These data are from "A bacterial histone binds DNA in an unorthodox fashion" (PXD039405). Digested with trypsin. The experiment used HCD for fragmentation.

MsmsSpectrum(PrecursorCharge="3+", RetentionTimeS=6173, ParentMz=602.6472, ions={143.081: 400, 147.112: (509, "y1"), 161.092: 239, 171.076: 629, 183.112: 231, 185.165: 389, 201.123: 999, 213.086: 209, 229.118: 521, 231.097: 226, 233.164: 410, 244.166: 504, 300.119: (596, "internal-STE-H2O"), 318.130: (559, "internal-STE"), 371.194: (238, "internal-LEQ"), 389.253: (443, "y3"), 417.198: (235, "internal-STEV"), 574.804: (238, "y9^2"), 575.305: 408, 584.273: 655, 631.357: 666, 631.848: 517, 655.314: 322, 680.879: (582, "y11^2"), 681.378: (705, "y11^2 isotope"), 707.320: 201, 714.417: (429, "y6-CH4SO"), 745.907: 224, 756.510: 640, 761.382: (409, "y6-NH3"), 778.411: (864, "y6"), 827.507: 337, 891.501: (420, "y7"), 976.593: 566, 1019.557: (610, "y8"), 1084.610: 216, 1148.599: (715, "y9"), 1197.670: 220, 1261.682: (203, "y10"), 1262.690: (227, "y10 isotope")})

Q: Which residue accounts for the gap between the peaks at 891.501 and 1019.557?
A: Difference 128.056, in line with glutamine (Q) (residue mass 128.059).

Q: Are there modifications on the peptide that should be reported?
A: Yes - oxidation on M11.

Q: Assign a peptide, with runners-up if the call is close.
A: GASTEVLEQIM(ox)ELNKK
Match confidence: 99%
Next best: none close

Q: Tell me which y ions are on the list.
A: y1, y3, y6, y7, y8, y9, y10 and y11.

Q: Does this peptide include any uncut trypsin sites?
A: Total missed: 1 (after K15).